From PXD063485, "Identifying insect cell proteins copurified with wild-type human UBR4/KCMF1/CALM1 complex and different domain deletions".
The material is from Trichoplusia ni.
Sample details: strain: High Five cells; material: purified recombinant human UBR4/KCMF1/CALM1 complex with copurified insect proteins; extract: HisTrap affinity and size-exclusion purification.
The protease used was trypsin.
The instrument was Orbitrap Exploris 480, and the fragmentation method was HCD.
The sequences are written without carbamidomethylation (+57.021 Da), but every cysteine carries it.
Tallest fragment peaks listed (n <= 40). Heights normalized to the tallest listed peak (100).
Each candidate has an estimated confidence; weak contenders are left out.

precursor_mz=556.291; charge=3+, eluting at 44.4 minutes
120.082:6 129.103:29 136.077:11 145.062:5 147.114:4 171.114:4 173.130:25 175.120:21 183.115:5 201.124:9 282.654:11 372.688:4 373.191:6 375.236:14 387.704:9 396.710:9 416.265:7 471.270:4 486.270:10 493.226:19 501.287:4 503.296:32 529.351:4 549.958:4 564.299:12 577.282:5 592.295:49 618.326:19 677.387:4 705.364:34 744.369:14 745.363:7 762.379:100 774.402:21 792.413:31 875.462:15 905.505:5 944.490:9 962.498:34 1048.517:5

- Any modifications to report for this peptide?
  Modifications to report: none.

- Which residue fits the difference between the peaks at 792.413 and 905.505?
  Gap of 113.092 observed, consistent with residue mass 113.084 for leucine or isoleucine (L/I).

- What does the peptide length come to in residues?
  It has 15 residues.

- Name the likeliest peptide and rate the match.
  KGFCVISLGSDQSIR
Certainty: 99%
Next best: none

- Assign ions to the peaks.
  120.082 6 imm(F)
129.103 29 ?
136.077 11 ?
145.062 5 internal GS
147.114 4 ?
171.114 4 internal LG
173.130 25 internal IS-CO
175.120 21 y1
183.115 5 internal IS-H2O
201.124 9 internal IS
282.654 11 ?
372.688 4 y7-H2O^2
373.191 6 internal CVI
375.236 14 y3
387.704 9 b7-H2O^2
396.710 9 b7^2
416.265 7 ?
471.270 4 ?
486.270 10 y4-NH3
493.226 19 b4
501.287 4 ?
503.296 32 y4
529.351 4 ?
549.958 4 ?
564.299 12 a5
577.282 5 ?
592.295 49 b5
618.326 19 y5
677.387 4 ?
705.364 34 ?
744.369 14 y7-H2O
745.363 7 ?
762.379 100 y7
774.402 21 b7-H2O
792.413 31 b7
875.462 15 y8
905.505 5 b8
944.490 9 ?
962.498 34 y9
1048.517 5 ?

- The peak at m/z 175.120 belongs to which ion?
  What appears at m/z 175.120 is y1, namely the last residue (R), charge 1+.

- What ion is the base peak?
  m/z 762.379: y7, the last 7 residues (GSDQSIR), charge 1+.